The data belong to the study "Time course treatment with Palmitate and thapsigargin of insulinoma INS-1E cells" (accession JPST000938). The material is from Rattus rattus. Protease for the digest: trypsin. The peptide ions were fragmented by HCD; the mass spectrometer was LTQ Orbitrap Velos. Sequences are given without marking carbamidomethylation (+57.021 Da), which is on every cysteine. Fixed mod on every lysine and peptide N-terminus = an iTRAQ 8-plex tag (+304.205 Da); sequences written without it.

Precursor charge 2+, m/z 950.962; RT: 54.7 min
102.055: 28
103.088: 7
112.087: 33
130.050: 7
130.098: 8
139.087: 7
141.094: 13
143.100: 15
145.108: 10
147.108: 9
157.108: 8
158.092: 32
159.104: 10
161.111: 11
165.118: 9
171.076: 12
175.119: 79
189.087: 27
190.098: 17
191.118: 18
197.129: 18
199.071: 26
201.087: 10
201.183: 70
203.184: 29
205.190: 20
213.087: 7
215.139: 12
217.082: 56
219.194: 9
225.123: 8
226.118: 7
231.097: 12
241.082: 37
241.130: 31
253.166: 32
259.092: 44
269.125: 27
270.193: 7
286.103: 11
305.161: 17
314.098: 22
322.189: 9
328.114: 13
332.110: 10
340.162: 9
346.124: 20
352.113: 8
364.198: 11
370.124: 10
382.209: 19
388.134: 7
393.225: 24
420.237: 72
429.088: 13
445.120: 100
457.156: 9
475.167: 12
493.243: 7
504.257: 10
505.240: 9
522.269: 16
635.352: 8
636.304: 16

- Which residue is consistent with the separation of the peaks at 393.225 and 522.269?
  The observed gap, 129.044, agrees with the residue mass of glutamate (E), 129.043.

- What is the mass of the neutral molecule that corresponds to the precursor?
  From (m/z − 1.00728) × 2 we get 1899.909 Da.

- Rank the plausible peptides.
  DTDSEEEIREAFR (high)

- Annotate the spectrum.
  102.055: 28 Imm-E
103.088: 7 ?
112.087: 33 Imm-R-NH3
130.050: 7 ?
130.098: 8 ?
139.087: 7 ?
141.094: 13 ?
143.100: 15 ?
145.108: 10 ?
147.108: 9 ?
157.108: 8 y1-H2O
158.092: 32 y1-NH3
159.104: 10 ?
161.111: 11 ?
165.118: 9 ?
171.076: 12 ?
175.119: 79 y1
189.087: 27 ?
190.098: 17 ?
191.118: 18 ?
197.129: 18 ?
199.071: 26 ?
201.087: 10 ?
201.183: 70 ?
203.184: 29 ?
205.190: 20 ?
213.087: 7 ?
215.139: 12 ?
217.082: 56 ?
219.194: 9 ?
225.123: 8 ?
226.118: 7 ?
231.097: 12 ?
241.082: 37 ?
241.130: 31 ?
253.166: 32 ?
259.092: 44 ?
269.125: 27 ?
270.193: 7 ?
286.103: 11 ?
305.161: 17 y2-NH3
314.098: 22 internal-DSE-H2O
322.189: 9 y2
328.114: 13 internal-SEE-H2O
332.110: 10 internal-DSE
340.162: 9 ?
346.124: 20 internal-SEE
352.113: 8 ?
364.198: 11 ?
370.124: 10 internal-EEE-H2O
382.209: 19 ?
388.134: 7 internal-EEE
393.225: 24 y3
420.237: 72 b1
429.088: 13 ?
445.120: 100 ?
457.156: 9 ?
475.167: 12 internal-SEEE
493.243: 7 ?
504.257: 10 y4-H2O
505.240: 9 y4-NH3
522.269: 16 y4
635.352: 8 ?
636.304: 16 b3